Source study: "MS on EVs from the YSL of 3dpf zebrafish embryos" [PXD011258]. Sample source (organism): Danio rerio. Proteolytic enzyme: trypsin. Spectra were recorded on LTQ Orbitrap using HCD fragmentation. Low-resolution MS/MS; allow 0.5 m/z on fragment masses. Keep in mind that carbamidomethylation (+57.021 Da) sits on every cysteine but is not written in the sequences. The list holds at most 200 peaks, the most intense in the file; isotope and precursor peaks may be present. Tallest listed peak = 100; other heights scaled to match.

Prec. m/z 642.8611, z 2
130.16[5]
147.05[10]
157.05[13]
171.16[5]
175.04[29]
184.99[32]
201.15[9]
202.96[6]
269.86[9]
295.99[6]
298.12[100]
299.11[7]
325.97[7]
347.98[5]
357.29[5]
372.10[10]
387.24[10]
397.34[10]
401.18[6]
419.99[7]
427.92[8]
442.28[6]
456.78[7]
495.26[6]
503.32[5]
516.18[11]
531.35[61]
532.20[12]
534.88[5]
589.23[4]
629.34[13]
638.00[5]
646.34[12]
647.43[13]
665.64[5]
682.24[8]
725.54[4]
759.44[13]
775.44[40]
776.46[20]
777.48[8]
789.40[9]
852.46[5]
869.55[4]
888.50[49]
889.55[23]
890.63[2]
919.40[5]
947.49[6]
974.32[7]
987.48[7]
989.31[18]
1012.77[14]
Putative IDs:
1) PEAVVAASGIKN[Deamidated]K, probability 0.85
Modified residues: deamidation on N12; Molecular formula: C56H97N15O19; Error: -0.7 ppm; Bond coverage: 6 of 12; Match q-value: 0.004; Taxon: Danio rerio; Neutral mass: 1283.708 Da
Fragment annotation: 130.16 (y1-NH3), 147.05 (y1), 298.12 (b3), 397.34 (b4), 503.32 (y4), 629.34 (y6-H2O), 647.43 (y6), 789.40 (y8), 888.50 (y9), 889.55 (y9 isotope), 987.48 (y10)